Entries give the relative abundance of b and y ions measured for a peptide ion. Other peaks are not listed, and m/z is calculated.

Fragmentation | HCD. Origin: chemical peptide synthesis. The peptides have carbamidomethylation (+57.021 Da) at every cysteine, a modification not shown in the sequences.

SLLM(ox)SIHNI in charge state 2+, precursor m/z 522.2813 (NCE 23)
- 132.102 (230) = y1
- 201.123 (680) = b2
- 246.145 (50) = y2
- 314.207 (240) = b3
- 365.681 (30) = y6++
- 383.204 (180) = y3
- 422.223 (990) = y7++
- 456.734 (110) = b8++
- 461.243 (140) = b4
- 478.765 (100) = y8++
- 496.288 (70) = y4
- 583.320 (350) = y5
- 730.355 (700) = y6
- 798.418 (250) = b7
- 843.439 (1000) = y7

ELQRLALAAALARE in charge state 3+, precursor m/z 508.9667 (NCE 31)
- 148.060 (20) = y1
- 243.134 (30) = b2
- 244.645 (50) = y4++
- 264.150 (20) = b4++
- 280.164 (50) = y5++
- 304.162 (50) = y2
- 315.682 (30) = y6++
- 320.692 (40) = b5++
- 351.201 (10) = y7++
- 356.211 (170) = b6++
- 375.199 (510) = y3
- 412.753 (110) = b7++
- 448.272 (130) = b8++
- 483.790 (60) = b9++
- 488.283 (760) = y4
- 527.294 (60) = b4
- 559.320 (1000) = y5
- 577.854 (60) = y11++
- 630.357 (920) = y6
- 640.378 (70) = b5
- 641.883 (280) = y12++
- 689.420 (30) = b13++
- 698.425 (30) = y13++
- 701.394 (650) = y7
- 711.415 (480) = b6
- 814.478 (150) = y8
- 824.499 (290) = b7
- 885.515 (20) = y9
- 895.536 (200) = b8
- 966.573 (80) = b9
- 1037.610 (60) = b10

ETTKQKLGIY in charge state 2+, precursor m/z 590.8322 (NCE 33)
- 182.081 (1000) = y1
- 231.098 (250) = b2
- 295.165 (280) = y2
- 352.187 (60) = y3
- 415.243 (30) = b7++
- 425.263 (190) = y7++
- 443.753 (70) = b8++
- 465.271 (80) = y4
- 475.787 (390) = y8++
- 500.295 (250) = b9++
- 526.311 (370) = y9++
- 588.299 (160) = b5
- 593.366 (480) = y5
- 716.394 (110) = b6
- 721.424 (550) = y6
- 829.478 (160) = b7
- 849.519 (410) = y7
- 886.499 (210) = b8
- 950.567 (300) = y8
- 999.583 (100) = b9

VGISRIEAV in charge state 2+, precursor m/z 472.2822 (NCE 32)
- 118.086 (150) = y1
- 157.097 (110) = b2
- 189.123 (130) = y2
- 378.224 (20) = b7++
- 513.314 (70) = b5
- 587.351 (50) = y5
- 626.398 (30) = b6
- 674.383 (530) = y6
- 755.441 (270) = b7
- 787.467 (270) = y7
- 826.478 (190) = b8
- 844.489 (1000) = y8

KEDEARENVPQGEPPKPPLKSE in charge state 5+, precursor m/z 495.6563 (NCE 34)
- 148.060 (160) = y1
- 235.092 (130) = y2
- 258.145 (20) = b2
- 287.166 (10) = y5++
- 331.531 (90) = y9+++
- 335.692 (210) = y6++
- 363.187 (90) = y3
- 365.180 (20) = b6++
- 373.172 (40) = b3
- 399.740 (20) = y7++
- 429.701 (70) = b7++
- 448.266 (80) = y8++
- 451.885 (20) = b12+++
- 468.589 (90) = y13+++
- 476.271 (20) = y4
- 486.723 (1000) = b8++
- 496.792 (960) = y9++
- 502.214 (20) = b4
- 527.250 (50) = b14+++
- 536.257 (860) = b9++
- 573.324 (90) = y5
- 584.783 (110) = b10++
- 589.824 (70) = y11++
- 648.813 (50) = b11++
- 653.854 (20) = y12++
- 670.377 (390) = y6
- 677.323 (60) = b12++
- 702.380 (30) = y13++
- 741.845 (10) = b13++
- 798.472 (30) = y7
- 895.525 (70) = y8
- 972.438 (50) = b8
- 992.578 (80) = y9
- 1071.506 (40) = b9

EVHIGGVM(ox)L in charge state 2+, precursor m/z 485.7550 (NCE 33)
- 132.102 (190) = y1
- 229.118 (20) = b2
- 279.137 (190) = y2
- 346.690 (30) = b7++
- 366.177 (410) = b3
- 378.206 (10) = y3
- 479.261 (200) = b4
- 492.249 (20) = y5
- 536.283 (50) = b5
- 593.304 (470) = b6
- 692.373 (1000) = b7
- 742.392 (10) = y7
- 839.408 (140) = b8

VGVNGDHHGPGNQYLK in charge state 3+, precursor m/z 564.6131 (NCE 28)
- 147.113 (100) = y1
- 157.097 (100) = b2
- 256.166 (50) = b3
- 260.197 (40) = y2
- 408.691 (50) = b8++
- 507.262 (90) = y9++
- 514.239 (40) = b11++
- 542.257 (30) = b6
- 575.791 (170) = y10++
- 635.290 (60) = b13++
- 661.815 (210) = y12++
- 679.316 (40) = b7
- 716.821 (40) = b14++
- 718.837 (650) = y13++
- 768.371 (340) = y14++
- 796.882 (1000) = y15++
- 819.436 (70) = y7
- 876.457 (140) = y8
- 1013.516 (40) = y9

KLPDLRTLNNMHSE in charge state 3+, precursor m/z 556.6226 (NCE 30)
- 148.060 (50) = y1
- 235.092 (70) = y2
- 242.186 (130) = b2
- 372.151 (80) = y3
- 454.266 (60) = b4
- 503.192 (20) = y4
- 607.801 (380) = y10++
- 648.858 (20) = b11++
- 665.314 (30) = y11++
- 713.841 (1000) = y12++
- 717.388 (30) = b12++
- 770.383 (140) = y13++

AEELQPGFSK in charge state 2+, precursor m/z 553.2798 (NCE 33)
- 147.113 (150) = y1
- 201.087 (540) = b2
- 234.145 (110) = y2
- 330.130 (280) = b3
- 381.213 (50) = y3
- 438.235 (60) = y4
- 443.214 (60) = b4
- 517.761 (10) = y9++
- 535.287 (1000) = y5
- 663.346 (50) = y6
- 776.430 (120) = y7
- 905.473 (170) = y8

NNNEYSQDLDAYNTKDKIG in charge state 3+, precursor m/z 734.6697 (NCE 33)
- 189.123 (210) = y2
- 229.093 (1000) = b2
- 317.218 (230) = y3
- 343.136 (270) = b3
- 432.245 (240) = y4
- 469.751 (90) = y8++
- 472.179 (300) = b4
- 505.269 (260) = y9++
- 560.340 (250) = y5
- 661.388 (270) = y6
- 676.838 (130) = y12++
- 740.868 (100) = y13++
- 775.431 (410) = y7
- 784.384 (430) = y14++
- 938.494 (340) = y8
- 1009.531 (290) = y9
- 1124.558 (440) = y10
- 1237.642 (120) = y11
- 1352.669 (210) = y12

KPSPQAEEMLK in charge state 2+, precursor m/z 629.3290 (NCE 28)
- 147.113 (570) = y1
- 226.155 (560) = b2
- 260.197 (260) = y2
- 313.187 (150) = b3
- 391.237 (160) = y3
- 434.214 (100) = b8++
- 473.239 (470) = y8++
- 499.734 (80) = b9++
- 538.298 (30) = b5
- 556.276 (50) = b10++
- 565.282 (550) = y10++
- 609.336 (20) = b6
- 649.323 (80) = y5
- 720.360 (130) = y6
- 738.378 (140) = b7
- 848.418 (60) = y7
- 867.421 (330) = b8
- 945.471 (640) = y8
- 998.461 (1000) = b9
- 1032.503 (690) = y9
- 1111.545 (510) = b10
- 1129.556 (810) = y10

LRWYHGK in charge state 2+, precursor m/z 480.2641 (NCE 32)
- 147.113 (270) = y1
- 204.134 (1000) = y2
- 270.192 (160) = b2
- 341.193 (220) = y3
- 378.701 (330) = b5++
- 407.211 (280) = b6++
- 423.722 (50) = y6++
- 456.272 (90) = b3
- 504.257 (30) = y4
- 619.335 (510) = b4
- 690.336 (150) = y5
- 756.394 (800) = b5
- 813.415 (260) = b6

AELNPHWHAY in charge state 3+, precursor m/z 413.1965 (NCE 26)
- 182.081 (210) = y1
- 201.087 (480) = b2
- 253.118 (180) = y2
- 357.161 (180) = y5++
- 390.177 (80) = y3
- 405.688 (1000) = y6++
- 428.214 (20) = b4
- 462.709 (270) = y7++
- 493.236 (170) = b8++
- 519.251 (770) = y8++
- 576.257 (250) = y4
- 583.773 (400) = y9++
- 713.315 (150) = y5
- 810.368 (890) = y6
- 924.411 (90) = y7

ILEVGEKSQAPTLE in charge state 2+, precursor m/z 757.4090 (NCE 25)
- 148.060 (100) = y1
- 227.175 (670) = b2
- 261.145 (420) = y2
- 356.218 (610) = b3
- 362.192 (40) = y3
- 455.286 (150) = b4
- 459.245 (1000) = y4
- 512.308 (30) = b5
- 528.290 (50) = b10++
- 530.282 (160) = y5
- 576.817 (40) = b11++
- 579.804 (20) = y11++
- 627.340 (150) = b12++
- 641.350 (60) = b6
- 644.325 (30) = y12++
- 683.882 (40) = b13++
- 700.867 (10) = y13++
- 745.373 (20) = y7
- 769.445 (20) = b7
- 856.477 (20) = b8
- 873.468 (40) = y8
- 984.536 (80) = b9
- 1002.510 (40) = y9
- 1055.573 (370) = b10
- 1059.532 (220) = y10
- 1158.600 (120) = y11
- 1253.674 (80) = b12
- 1287.643 (100) = y12